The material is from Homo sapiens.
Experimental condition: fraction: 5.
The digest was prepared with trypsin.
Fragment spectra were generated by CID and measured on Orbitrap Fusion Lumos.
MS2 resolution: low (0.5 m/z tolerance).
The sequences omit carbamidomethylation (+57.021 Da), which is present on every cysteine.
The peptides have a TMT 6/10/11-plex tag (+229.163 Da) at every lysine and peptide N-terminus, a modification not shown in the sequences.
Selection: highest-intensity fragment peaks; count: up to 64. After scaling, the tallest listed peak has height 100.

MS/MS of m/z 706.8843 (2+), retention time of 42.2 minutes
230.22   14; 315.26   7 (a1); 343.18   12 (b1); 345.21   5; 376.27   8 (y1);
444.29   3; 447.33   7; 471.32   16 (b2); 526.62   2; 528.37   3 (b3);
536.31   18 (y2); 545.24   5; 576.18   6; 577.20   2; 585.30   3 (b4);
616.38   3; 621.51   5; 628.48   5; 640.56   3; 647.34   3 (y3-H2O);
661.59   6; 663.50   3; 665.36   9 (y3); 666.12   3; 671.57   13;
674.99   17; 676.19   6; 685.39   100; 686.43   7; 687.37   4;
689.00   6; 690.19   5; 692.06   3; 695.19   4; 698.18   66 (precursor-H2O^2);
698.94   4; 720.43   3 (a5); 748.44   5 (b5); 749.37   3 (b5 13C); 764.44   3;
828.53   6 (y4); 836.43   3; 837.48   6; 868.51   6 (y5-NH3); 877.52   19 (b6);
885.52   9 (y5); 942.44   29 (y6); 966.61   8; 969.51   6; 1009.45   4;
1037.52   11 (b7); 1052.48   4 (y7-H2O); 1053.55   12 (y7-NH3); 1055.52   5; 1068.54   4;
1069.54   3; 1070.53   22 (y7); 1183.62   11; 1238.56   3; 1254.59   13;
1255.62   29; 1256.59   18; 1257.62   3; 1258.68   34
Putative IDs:
1) LQGGYECK (99%)
Mods: only the fixed ones; Molecular formula: C56[13C]8H103N13[15N]2O18S; Share of listed intensity explained: 41%; Protein's organism: Homo sapiens; Measured neutral mass: 1411.754 Da